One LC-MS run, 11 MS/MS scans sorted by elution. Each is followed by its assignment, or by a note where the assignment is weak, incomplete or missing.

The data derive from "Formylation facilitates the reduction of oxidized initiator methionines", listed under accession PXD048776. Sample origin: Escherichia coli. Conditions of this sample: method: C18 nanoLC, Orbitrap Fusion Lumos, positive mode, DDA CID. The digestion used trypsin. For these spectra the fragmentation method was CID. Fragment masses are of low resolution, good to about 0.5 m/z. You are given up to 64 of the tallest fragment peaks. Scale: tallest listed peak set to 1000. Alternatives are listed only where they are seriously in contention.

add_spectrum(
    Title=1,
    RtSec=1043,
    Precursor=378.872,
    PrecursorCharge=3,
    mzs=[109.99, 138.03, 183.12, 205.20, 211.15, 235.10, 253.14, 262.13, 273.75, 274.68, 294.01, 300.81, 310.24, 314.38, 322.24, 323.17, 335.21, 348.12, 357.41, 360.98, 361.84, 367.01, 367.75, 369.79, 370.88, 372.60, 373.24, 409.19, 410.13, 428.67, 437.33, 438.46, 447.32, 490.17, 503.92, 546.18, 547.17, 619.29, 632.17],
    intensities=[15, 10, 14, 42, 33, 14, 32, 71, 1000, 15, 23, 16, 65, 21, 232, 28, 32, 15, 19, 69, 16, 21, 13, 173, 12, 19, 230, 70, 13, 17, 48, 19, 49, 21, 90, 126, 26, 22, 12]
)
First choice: KLHEHIDSR (98%)
Bonds covered: 4 of 8
Protein's organism: Escherichia coli
Stretches of unproven order: H3-H5, I6-D7, S8-R9
Peak annotations: {"262.13": "y2", "369.79": "y6-H2O++", "373.24": "p-H2O+++", "437.33": "b7++", "447.32": "y7++", "490.17": "y4", "503.92": "y8++"}

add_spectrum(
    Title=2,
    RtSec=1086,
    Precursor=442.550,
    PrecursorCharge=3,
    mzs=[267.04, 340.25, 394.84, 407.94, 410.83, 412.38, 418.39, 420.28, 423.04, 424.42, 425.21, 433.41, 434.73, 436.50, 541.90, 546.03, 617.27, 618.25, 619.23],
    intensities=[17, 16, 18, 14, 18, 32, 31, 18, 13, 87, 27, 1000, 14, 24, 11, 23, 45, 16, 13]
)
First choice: HREFHADAGSAK (65%)
Peak annotations: {"433.41": "y5", "436.50": "p-H2O+++"}

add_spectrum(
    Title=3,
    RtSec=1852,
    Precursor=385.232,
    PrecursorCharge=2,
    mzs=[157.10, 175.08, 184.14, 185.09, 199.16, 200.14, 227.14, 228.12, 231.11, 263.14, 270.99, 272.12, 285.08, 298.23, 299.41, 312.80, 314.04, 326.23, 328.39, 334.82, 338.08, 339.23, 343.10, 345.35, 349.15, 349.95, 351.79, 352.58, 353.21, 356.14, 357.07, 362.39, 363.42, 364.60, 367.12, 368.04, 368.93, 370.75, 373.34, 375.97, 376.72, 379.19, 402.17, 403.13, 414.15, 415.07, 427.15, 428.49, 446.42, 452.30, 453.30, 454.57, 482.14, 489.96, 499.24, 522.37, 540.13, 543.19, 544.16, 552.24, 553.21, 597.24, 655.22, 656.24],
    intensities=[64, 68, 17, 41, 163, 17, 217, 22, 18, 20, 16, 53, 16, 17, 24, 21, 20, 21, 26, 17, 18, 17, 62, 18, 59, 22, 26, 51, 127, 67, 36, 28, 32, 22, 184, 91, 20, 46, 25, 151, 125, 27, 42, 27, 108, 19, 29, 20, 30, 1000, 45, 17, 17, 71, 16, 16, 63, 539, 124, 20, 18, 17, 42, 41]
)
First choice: LLEAAPR (99%)
Bonds covered: 5 of 6
Protein's organism: Escherichia coli
Stretches of unproven order: none
Peak annotations: {"157.10": "y1-H2O", "175.08": "y1", "199.16": "a2", "227.14": "b2", "272.12": "y2", "343.10": "y3", "356.14": "b3", "375.97": "p-H2O++", "414.15": "y4", "415.07": "y4 iso1", "427.15": "b4", "543.19": "y5", "544.16": "y5 iso1"}

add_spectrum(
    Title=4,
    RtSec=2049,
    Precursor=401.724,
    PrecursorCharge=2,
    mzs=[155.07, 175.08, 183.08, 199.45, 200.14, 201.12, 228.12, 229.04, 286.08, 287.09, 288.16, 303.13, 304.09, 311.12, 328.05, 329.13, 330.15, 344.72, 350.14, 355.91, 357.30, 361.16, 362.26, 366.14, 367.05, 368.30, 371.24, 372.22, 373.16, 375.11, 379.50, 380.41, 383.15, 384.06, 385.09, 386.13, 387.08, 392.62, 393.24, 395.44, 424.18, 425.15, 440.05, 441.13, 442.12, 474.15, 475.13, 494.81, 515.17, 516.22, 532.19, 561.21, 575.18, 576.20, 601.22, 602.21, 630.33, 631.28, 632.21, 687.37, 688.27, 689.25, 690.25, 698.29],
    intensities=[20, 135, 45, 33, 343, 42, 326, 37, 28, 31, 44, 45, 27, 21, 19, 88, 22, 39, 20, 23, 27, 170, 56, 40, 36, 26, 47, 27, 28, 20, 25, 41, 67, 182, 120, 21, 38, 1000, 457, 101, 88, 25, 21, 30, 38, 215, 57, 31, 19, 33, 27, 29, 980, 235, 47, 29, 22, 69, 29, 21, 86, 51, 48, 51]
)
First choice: NLTIGER (99%)
Bonds covered: 6 of 6
Protein's organism: Escherichia coli
Stretches of unproven order: none
Peak annotations: {"175.08": "y1", "200.14": "a2", "228.12": "b2", "286.08": "y2-H2O", "287.09": "y2-NH3", "304.09": "y2", "311.12": "b3-H2O", "329.13": "b3", "361.16": "y3", "362.26": "y3 iso1", "392.62": "p-H2O++", "424.18": "b4-H2O", "474.15": "y4", "475.13": "y4 iso1", "575.18": "y5", "576.20": "y5 iso1", "688.27": "y6", "689.25": "y6 iso1"}

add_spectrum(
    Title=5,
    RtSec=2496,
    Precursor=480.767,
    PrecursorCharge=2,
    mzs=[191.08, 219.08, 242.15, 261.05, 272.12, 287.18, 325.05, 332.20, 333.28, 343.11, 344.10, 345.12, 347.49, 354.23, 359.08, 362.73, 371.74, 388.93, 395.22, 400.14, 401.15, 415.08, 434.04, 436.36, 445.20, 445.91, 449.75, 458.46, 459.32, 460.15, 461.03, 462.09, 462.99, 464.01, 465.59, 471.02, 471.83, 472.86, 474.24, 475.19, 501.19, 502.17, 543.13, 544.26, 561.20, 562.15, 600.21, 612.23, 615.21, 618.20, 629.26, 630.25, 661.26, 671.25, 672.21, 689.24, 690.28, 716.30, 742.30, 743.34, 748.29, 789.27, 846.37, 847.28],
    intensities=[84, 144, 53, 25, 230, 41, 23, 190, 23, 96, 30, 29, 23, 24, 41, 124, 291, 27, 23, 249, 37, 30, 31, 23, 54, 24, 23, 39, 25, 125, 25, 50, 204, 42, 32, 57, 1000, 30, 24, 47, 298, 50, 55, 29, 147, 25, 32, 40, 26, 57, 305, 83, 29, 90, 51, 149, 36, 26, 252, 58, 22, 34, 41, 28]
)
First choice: AFLQTGAPR (99%)
Bonds covered: 6 of 8
Protein's organism: Escherichia coli
Stretches of unproven order: A1-F2, P8-R9
Peak annotations: {"191.08": "a2", "219.08": "b2", "272.12": "y2", "332.20": "b3", "343.11": "y3", "362.73": "y7-H2O++", "371.74": "y7++", "400.14": "y4", "401.15": "y4 iso1", "460.15": "b4", "461.03": "b4 iso1", "471.83": "p-H2O++", "501.19": "y5", "502.17": "y5 iso1", "543.13": "b5-H2O", "561.20": "b5", "562.15": "b5 iso1", "600.21": "b6-H2O", "612.23": "y6-NH3", "618.20": "b6", "629.26": "y6", "630.25": "y6 iso1", "661.26": "a7", "671.25": "b7-H2O", "689.24": "b7", "690.28": "b7 iso1", "742.30": "y7", "743.34": "y7 iso1"}

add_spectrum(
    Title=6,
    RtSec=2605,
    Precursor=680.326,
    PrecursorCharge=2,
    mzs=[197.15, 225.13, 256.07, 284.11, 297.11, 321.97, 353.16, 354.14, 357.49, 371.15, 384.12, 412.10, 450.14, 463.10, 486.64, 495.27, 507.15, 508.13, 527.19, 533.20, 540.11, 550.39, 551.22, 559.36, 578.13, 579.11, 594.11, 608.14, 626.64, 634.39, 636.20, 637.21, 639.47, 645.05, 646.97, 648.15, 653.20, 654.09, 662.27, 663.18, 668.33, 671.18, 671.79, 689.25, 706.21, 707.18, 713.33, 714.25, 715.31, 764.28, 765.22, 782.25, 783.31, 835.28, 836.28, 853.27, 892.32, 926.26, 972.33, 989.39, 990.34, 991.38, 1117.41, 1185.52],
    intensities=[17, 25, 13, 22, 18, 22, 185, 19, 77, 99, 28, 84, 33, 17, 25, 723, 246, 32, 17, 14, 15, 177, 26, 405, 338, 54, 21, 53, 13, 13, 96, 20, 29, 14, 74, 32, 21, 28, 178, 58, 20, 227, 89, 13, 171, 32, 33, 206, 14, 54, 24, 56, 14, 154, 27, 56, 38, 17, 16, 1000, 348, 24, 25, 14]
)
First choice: EIQPWQAGQM[Oxidation]R (99%)
Bonds covered: 6 of 10
Protein's organism: Escherichia coli
Stretches of unproven order: E1-I2, P4-W5, G8-Q9, M10-R11
Peak annotations: {"225.13": "b2-H2O", "321.97": "y2", "353.16": "b3-H2O", "371.15": "b3", "495.27": "y8++", "507.15": "y4", "508.13": "y4 iso1", "559.36": "y9++", "578.13": "y5", "579.11": "y5 iso1", "636.20": "b5-H2O", "654.09": "b5", "671.18": "p-H2O++", "706.21": "y6", "707.18": "y6 iso1", "764.28": "b6-H2O", "782.25": "b6", "783.31": "b6 iso1", "835.28": "b7-H2O", "853.27": "b7", "989.39": "y8", "990.34": "y8 iso1", "1117.41": "y9"}

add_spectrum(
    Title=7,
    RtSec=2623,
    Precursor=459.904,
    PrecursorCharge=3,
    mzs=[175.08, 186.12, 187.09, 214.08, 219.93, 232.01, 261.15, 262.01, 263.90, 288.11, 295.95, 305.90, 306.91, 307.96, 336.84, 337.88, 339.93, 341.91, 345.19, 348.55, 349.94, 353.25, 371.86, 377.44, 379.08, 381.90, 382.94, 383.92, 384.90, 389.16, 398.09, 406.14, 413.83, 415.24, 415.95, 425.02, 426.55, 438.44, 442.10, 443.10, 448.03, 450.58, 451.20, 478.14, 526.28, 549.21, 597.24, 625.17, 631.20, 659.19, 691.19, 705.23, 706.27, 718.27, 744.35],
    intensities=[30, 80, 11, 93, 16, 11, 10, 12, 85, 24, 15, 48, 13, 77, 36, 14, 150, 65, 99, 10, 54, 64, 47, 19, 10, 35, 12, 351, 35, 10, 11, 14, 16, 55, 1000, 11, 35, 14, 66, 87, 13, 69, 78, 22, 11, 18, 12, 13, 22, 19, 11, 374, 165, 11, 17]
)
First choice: QQIGVVGM[Oxidation]AVM[Oxidation]GR (90%)
Bonds covered: 5 of 12
Protein's organism: Escherichia coli
Stretches of unproven order: Q1-V5, V6-G7, V10-G12
Peak annotations: {"175.08": "y1", "214.08": "y2-H2O or b4++", "263.90": "b5++", "339.93": "y6-H2O++ or y6-NH3++", "341.91": "b7++", "353.25": "b3-NH3", "415.24": "b8++", "478.14": "y4"}

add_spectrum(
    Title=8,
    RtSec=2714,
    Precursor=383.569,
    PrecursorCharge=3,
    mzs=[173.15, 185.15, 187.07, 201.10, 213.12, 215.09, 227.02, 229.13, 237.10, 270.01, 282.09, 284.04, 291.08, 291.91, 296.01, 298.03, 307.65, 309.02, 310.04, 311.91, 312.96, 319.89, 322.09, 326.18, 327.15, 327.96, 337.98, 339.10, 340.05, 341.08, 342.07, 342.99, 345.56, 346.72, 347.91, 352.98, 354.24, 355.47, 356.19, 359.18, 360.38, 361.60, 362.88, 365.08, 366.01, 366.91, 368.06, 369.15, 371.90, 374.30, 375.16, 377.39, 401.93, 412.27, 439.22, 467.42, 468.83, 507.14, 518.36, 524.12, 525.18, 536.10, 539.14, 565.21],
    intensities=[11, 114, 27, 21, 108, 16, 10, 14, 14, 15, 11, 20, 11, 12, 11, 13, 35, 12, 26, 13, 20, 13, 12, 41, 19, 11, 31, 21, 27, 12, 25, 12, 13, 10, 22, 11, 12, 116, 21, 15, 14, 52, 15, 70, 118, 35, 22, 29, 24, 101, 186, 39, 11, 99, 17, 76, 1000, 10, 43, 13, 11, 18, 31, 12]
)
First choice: LVLIGAGHVNR (99%)
Bonds covered: 4 of 10
Protein's organism: Escherichia coli
Stretches of unproven order: G5-R11
Peak annotations: {"185.15": "a2", "213.12": "b2", "326.18": "b3", "355.47": "y7++", "412.27": "y8++", "468.83": "y9++", "518.36": "y10++"}

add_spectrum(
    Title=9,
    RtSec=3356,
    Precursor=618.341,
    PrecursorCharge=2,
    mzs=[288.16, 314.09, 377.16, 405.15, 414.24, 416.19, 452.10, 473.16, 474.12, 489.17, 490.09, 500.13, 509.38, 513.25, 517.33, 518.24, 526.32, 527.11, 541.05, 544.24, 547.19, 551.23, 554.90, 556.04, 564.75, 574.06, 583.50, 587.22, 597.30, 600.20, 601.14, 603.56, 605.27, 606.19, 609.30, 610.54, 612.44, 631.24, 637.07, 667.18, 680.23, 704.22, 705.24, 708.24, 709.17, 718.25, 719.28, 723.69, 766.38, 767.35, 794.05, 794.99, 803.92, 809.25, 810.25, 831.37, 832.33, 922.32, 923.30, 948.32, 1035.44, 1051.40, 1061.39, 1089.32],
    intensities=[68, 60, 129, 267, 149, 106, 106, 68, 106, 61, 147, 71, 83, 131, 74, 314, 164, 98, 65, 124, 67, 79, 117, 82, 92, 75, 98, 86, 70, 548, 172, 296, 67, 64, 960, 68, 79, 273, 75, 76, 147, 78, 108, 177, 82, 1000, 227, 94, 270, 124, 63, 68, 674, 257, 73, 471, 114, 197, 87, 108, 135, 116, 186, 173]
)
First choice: LSGFISSQQIR (99%)
Bonds covered: 8 of 10
Protein's organism: Escherichia coli
Stretches of unproven order: L1-S2, G3-F4
Peak annotations: {"288.16": "y2", "377.16": "a4", "405.15": "b4", "416.19": "y3", "500.13": "b5-H2O", "518.24": "b5", "544.24": "y4", "587.22": "b6-H2O", "605.27": "b6", "609.30": "p-H2O++", "631.24": "y5", "718.25": "y6", "719.28": "y6 iso1", "831.37": "y7", "832.33": "y7 iso1", "948.32": "b9", "1035.44": "y9", "1061.39": "b10"}

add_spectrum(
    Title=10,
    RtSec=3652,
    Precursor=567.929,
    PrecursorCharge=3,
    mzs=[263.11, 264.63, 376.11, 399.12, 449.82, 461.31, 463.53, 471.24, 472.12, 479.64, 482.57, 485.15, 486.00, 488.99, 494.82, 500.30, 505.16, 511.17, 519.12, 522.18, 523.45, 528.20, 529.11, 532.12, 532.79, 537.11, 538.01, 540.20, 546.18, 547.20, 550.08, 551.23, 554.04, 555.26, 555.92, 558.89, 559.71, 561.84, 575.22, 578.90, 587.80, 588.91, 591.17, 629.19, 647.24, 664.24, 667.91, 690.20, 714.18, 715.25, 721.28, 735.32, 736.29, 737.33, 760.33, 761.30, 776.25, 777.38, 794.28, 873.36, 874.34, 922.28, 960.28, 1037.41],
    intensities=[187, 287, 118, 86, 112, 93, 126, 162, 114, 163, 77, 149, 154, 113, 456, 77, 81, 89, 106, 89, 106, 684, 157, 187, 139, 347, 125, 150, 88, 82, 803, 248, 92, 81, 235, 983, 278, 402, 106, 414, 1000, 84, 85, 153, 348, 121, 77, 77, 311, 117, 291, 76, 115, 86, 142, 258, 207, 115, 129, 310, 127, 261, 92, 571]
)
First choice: FHDWQPDFTPANAR (90%)
Bonds covered: 5 of 13
Protein's organism: Escherichia coli
Stretches of unproven order: F1-W4, P6-D7, P10-R14
Peak annotations: {"264.63": "y5++", "463.53": "b7++", "494.82": "y9++", "511.17": "y5-NH3", "528.20": "y5", "529.11": "y5 iso1", "537.11": "b8++", "558.89": "y10++", "561.84": "p-H2O+++", "578.90": "b9-H2O++", "587.80": "b9++", "629.19": "y6", "714.18": "b5", "715.25": "b5 iso1", "776.25": "y7", "777.38": "y7 iso1", "794.28": "b6-NH3"}

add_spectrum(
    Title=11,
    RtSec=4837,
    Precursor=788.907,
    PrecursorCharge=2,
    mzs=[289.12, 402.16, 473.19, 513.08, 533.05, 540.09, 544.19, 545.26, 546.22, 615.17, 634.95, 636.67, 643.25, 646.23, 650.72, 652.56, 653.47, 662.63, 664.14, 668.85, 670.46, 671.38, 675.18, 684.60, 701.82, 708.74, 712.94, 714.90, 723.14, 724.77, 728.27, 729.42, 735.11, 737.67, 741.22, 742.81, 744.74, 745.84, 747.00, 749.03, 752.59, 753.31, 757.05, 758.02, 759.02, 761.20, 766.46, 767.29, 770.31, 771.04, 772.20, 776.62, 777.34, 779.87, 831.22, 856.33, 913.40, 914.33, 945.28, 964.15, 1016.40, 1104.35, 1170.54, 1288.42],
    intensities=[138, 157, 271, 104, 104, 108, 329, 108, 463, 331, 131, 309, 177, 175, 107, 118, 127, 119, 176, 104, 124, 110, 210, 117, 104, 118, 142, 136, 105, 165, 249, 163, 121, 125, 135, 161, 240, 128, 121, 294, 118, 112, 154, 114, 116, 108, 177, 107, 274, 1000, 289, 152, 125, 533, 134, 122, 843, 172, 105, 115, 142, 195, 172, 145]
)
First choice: FGSDSGIGQLAAAINR (99%)
Bonds covered: 10 of 15
Protein's organism: Escherichia coli
Stretches of unproven order: F1-S3, S5-I7, N15-R16
Peak annotations: {"289.12": "y2", "402.16": "y3", "473.19": "y4", "533.05": "b6-H2O", "544.19": "y5", "545.26": "y5 iso1", "615.17": "y6", "643.25": "y13++", "646.23": "b7-H2O", "664.14": "b7", "728.27": "y7", "779.87": "p-H2O++", "831.22": "b9-H2O", "856.33": "y8", "913.40": "y9", "914.33": "y9 iso1", "945.28": "b10-NH3", "1016.40": "b11-NH3", "1104.35": "b12", "1170.54": "y12"}